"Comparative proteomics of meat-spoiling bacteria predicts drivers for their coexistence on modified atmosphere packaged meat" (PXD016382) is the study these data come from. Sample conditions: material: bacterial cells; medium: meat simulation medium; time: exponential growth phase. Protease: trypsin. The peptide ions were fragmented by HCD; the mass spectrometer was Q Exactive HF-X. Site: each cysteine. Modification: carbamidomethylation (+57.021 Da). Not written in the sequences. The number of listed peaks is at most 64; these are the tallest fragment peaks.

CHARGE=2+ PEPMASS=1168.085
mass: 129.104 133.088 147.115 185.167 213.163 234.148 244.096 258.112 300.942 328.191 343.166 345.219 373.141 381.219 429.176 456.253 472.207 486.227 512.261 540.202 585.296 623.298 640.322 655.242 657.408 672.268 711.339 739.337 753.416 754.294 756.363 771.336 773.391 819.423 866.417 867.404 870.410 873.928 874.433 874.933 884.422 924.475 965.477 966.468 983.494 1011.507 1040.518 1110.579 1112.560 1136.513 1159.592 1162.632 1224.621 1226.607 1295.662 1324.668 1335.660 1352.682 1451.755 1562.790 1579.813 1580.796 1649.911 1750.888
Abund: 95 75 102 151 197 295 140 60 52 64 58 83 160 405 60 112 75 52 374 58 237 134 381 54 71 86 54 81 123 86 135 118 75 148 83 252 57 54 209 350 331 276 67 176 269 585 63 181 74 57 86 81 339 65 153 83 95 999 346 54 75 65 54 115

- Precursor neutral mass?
  Result 2334.155 Da; calc: (m/z − 1.00728) × 2.

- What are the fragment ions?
  y1 +K 147.115
y2 +S 234.148
y3 +F 381.219
y4 +M 512.261
y5 +Q 640.322
y8 +GNI 924.475
y9 +S 1011.507
y10 +V 1110.579
y11 +N 1224.621
y12 +A 1295.662
y13 +G 1352.682
y14 +V 1451.755
y15 +Q 1579.813
y17 +GN 1750.888
b2 +IV 213.163
b3 +D 328.191
b4 +Q 456.253
b5 +E 585.296
b7 +GN 756.363
b8 +Q 884.422
b9 +V 983.494
b10 +G 1040.518
b13 +ANV 1324.668
y1-H2O 129.104
y5-NH3 623.298
y13-NH3 1335.660
y15-NH3 1562.790
b7-NH3 739.337
b8-H2O 866.417
b8-NH3 867.404
b9-H2O 965.477
b9-NH3 966.468
a2 185.167
internal DQ 244.096
internal QE 258.112
internal VDQ 343.166
internal DQE 373.141
internal QEGN 429.176
internal VDQE 472.207

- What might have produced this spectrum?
  - IVDQEGNQVGANVSGNIQMFSK: secure, 99%

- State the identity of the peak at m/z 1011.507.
  Assignment for m/z 1011.507: y9, i.e. the last 9 residues (SGNIQMFSK), charge 1+.

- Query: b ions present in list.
  b2, b3, b4, b5, b7, b8, b9, b10 and b13.

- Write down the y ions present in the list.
  y1, y2, y3, y4, y5, y8, y9, y10, y11, y12, y13, y14, y15 and y17.

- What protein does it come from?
  Acetate--CoA ligase (CKN69_03055, A0A7Z8D253, Carnobacterium divergens), residues 349 to 370.